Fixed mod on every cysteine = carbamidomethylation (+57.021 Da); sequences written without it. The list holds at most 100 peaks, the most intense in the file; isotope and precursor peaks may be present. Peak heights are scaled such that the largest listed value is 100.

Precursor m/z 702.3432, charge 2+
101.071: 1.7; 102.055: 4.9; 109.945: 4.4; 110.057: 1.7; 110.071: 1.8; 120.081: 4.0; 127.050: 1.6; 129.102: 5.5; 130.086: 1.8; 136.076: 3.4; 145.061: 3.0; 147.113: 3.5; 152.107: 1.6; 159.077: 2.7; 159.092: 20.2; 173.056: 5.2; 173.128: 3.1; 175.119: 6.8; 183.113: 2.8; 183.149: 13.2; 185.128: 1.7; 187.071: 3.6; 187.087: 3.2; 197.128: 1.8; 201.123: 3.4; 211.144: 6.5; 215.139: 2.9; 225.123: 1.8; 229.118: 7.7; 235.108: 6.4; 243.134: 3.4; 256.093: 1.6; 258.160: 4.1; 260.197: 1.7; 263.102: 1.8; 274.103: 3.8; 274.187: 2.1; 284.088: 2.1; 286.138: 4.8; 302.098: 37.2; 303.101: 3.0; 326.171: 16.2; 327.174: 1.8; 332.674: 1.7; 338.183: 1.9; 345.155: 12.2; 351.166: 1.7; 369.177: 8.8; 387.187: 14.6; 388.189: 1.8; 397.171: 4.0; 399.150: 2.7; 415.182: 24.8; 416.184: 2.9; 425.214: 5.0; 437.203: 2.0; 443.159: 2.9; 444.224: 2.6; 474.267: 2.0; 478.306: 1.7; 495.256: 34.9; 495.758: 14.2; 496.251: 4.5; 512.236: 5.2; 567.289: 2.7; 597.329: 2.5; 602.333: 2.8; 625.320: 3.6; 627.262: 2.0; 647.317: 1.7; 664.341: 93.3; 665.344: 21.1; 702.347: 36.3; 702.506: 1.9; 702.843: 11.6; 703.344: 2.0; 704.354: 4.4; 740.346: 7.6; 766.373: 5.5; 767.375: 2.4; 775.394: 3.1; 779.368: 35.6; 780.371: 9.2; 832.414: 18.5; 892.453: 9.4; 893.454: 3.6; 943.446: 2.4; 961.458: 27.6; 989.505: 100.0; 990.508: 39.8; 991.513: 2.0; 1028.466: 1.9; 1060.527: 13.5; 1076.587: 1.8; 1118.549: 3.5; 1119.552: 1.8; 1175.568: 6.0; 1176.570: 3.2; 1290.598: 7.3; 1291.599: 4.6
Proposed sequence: LN(+0.98)GEPIDPAASYR (prob. 99%)
Calculated monoisotopic mass: 1402.6729 Da; Precursor mass error: -0.7 ppm; Cleavages seen: 12 of 12; Residues the ladder does not order: none
Assigned peaks: 102.06 E immonium, 136.08 Y immonium, 145.06 int(N(+0.98)G-CO), 159.08 int(AS), 173.06 int(N(+0.98)G), 175.12 y1, 183.15 int(PI-CO), 187.07 int(GE), 201.12 a2, 211.14 int(PI), 229.12 b2, 284.09 int(N(+0.98)GE-H2O), 286.14 b3, 302.10 int(N(+0.98)GE), 303.10 int(N(+0.98)GE) M+1, 326.17 int(PID), 327.17 int(PID) M+1, 332.67 y6²⁺, 338.18 y2, 387.19 a4, 388.19 a4 M+1, 397.17 b4-H2O, 399.15 int(N(+0.98)GEP), 415.18 b4, 416.18 b4 M+1, 425.21 y3, 495.26 y9²⁺, 495.76 y9²⁺ M+1, 496.25 y4, 512.24 b5, 567.29 y5, 597.33 a6, 625.32 b6, 647.32 y6-NH3, 664.34 y6, 665.34 y6 M+1, 702.35 prec²⁺, 702.84 prec²⁺ M+1, 703.34 prec²⁺ M+2, 740.35 b7, 779.37 y7, 780.37 y7 M+1, 892.45 y8, 893.45 y8 M+1, 961.46 b10-H2O, 989.51 y9, 990.51 y9 M+1, 991.51 y9 M+2, 1118.55 y10, 1119.55 y10 M+1, 1175.57 y11, 1176.57 y11 M+1, 1290.60 y12, 1291.60 y12 M+1

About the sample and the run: The proteins had been digested by trypsin. The fragmentation method was HCD, and the measurements were made on Orbitrap Exploris 480.